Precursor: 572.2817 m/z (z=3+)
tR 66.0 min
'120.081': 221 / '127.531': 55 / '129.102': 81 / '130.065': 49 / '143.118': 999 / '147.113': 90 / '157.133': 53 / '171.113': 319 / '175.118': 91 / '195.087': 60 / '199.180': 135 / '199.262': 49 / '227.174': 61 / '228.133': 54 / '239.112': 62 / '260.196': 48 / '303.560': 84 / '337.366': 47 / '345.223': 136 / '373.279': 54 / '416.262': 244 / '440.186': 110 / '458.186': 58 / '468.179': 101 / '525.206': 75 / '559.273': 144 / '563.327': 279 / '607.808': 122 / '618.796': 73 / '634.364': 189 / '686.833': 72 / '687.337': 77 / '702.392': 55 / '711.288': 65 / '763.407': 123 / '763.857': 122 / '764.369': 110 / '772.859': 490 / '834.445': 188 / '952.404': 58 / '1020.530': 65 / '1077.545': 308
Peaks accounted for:
ion	m/z
immonium F	120.081
a(2)+	143.118
b(2)+	171.113
y(1)+	175.118
int(GH)	195.087
b(3)+	228.133
y(3)+	345.223
y(4)+	416.262
y(5)+	563.327
y(11)++	607.808
y(6)+	634.364
y(13)++	686.833
y(13)++ M+1	687.337
y(7)+	763.407
y(15)-H2O++	763.857
y(15)++	772.859
y(8)+	834.445
y(9)+	1020.530
y(10)+	1077.545
What it could be:
  GLGDTGHGWAEAFAGIR [0.99]
Chemical formula: C76H111N23O23; Precursor mass error: +0.6 ppm; Bond coverage: 13 of 16; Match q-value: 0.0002; Precursor neutral mass: 1713.823 Da; Peptide ends: one end was not made by the enzyme

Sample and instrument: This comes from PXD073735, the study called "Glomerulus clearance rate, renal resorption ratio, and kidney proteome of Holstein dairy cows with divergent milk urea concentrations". The material is from Bos taurus. The sample: strain: German Holstein; material: kidney cortex and medulla; medium: total mixed ration, 15% crude protein. Protease for the digest: trypsin. Mass spectrometer used: Q Exactive HF.